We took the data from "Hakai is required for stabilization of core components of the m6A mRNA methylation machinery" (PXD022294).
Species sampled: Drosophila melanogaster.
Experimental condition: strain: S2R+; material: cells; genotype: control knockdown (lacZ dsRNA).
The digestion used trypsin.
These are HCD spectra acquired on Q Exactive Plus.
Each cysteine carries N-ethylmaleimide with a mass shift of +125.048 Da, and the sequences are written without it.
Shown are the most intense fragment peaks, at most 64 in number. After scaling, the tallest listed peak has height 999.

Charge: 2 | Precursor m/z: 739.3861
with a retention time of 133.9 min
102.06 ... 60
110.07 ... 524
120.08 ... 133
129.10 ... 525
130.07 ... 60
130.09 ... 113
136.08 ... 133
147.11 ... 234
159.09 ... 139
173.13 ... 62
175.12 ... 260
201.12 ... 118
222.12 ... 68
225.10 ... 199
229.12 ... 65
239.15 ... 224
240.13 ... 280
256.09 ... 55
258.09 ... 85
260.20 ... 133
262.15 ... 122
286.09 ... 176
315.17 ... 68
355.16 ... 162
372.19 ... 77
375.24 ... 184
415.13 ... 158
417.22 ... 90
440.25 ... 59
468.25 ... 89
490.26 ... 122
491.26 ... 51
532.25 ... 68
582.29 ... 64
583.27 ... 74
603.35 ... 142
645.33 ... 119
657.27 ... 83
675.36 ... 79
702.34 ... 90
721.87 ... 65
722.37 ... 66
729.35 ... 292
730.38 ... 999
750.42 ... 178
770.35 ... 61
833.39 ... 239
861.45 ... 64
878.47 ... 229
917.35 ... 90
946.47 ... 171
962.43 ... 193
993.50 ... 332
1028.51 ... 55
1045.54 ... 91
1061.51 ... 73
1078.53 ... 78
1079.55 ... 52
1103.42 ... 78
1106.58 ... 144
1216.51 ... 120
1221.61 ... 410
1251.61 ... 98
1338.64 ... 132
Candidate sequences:
1) QKDIDQFLDISR (confidence 0.99)
Formula: C64H104N18O22 | Calculated mass: 1476.7573 Da | Matched intensity: 47% | Bond coverage: 11 of 11 | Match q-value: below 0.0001 | From protein: AT25231p (Strip, Q8IRD5) | Residues: 452-463 | Observed mass: 1476.758 Da
Fragment annotation:
102.06 ... 60 [unknown]
110.07 ... 524 [unknown]
120.08 ... 133 [imm(F)]
129.10 ... 525 [unknown]
130.07 ... 60 [unknown]
130.09 ... 113 [unknown]
136.08 ... 133 [unknown]
147.11 ... 234 [unknown]
159.09 ... 139 [unknown]
173.13 ... 62 [int(IS-CO)]
175.12 ... 260 [y1]
201.12 ... 118 [int(IS)]
222.12 ... 68 [unknown]
225.10 ... 199 [unknown]
229.12 ... 65 [int(DI)]
239.15 ... 224 [b2-H2O]
240.13 ... 280 [b2-NH3]
256.09 ... 55 [unknown]
258.09 ... 85 [unknown]
260.20 ... 133 [unknown]
262.15 ... 122 [y2]
286.09 ... 176 [unknown]
315.17 ... 68 [unknown]
355.16 ... 162 [b3-NH3]
372.19 ... 77 [b3]
375.24 ... 184 [y3]
415.13 ... 158 [unknown]
417.22 ... 90 [unknown]
440.25 ... 59 [unknown]
468.25 ... 89 [b4-NH3]
490.26 ... 122 [y4]
491.26 ... 51 [unknown]
532.25 ... 68 [unknown]
582.29 ... 64 [b5-H2O]
583.27 ... 74 [b5-NH3]
603.35 ... 142 [y5]
645.33 ... 119 [unknown]
657.27 ... 83 [unknown]
675.36 ... 79 [y11++]
702.34 ... 90 [unknown]
721.87 ... 65 [unknown]
722.37 ... 66 [unknown]
729.35 ... 292 [unknown]
730.38 ... 999 [parent-H2O++]
750.42 ... 178 [y6]
770.35 ... 61 [unknown]
833.39 ... 239 [unknown]
861.45 ... 64 [y7-NH3]
878.47 ... 229 [y7]
917.35 ... 90 [unknown]
946.47 ... 171 [unknown]
962.43 ... 193 [unknown]
993.50 ... 332 [y8]
1028.51 ... 55 [unknown]
1045.54 ... 91 [unknown]
1061.51 ... 73 [unknown]
1078.53 ... 78 [unknown]
1079.55 ... 52 [unknown]
1103.42 ... 78 [unknown]
1106.58 ... 144 [y9]
1216.51 ... 120 [unknown]
1221.61 ... 410 [y10]
1251.61 ... 98 [unknown]
1338.64 ... 132 [unknown]